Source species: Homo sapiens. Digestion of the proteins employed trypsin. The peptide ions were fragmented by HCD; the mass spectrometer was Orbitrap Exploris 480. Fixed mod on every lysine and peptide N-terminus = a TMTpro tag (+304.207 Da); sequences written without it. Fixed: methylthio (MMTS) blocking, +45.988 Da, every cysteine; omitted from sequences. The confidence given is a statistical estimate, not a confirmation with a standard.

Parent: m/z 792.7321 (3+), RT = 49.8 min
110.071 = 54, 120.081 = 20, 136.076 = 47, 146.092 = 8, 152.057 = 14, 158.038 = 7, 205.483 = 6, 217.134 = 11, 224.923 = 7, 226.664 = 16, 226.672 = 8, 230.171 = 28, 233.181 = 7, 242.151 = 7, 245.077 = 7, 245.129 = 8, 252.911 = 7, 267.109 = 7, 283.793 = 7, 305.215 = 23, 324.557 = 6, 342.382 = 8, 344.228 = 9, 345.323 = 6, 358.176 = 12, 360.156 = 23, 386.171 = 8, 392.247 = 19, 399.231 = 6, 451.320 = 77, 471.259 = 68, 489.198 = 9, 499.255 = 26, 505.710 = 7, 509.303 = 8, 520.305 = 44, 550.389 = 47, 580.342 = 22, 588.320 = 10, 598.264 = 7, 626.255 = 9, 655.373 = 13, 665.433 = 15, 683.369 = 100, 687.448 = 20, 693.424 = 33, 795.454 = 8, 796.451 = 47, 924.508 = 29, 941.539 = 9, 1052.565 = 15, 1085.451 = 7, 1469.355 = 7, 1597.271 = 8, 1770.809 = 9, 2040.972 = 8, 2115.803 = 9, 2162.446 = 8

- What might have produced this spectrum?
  {"SQYLQQCPFDEHVK": "firm"}

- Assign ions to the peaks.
  110.071 [H immonium], 120.081 [F immonium], 136.076 [Y immonium], 217.134 [internal-PF-CO], 242.151 [internal-LQ], 245.077 [internal-DE], 245.129 [internal-PF], 267.109 [internal-EH], 305.215 [whole tag], 344.228 [y3²⁺], 360.156 [internal-PFD], 392.247 [b1], 451.320 [y1], 489.198 [internal-PFDE], 520.305 [b2], 550.389 [y2], 588.320 [y7²⁺], 626.255 [internal-PFDEH], 655.373 [a3], 683.369 [b3], 687.448 [y3], 796.451 [b4], 924.508 [b5], 1052.565 [b6]

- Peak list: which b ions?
  b1, b2, b3, b4, b5 and b6.

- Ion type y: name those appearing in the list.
  y1, y2, y3 and y7.

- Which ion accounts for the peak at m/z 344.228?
  The signal at m/z 344.228 corresponds to y3²⁺, namely the last 3 residues (HVK), charge 2+.

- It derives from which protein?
  Albumin (ALB, P02769, Bos taurus), residues 52 to 65.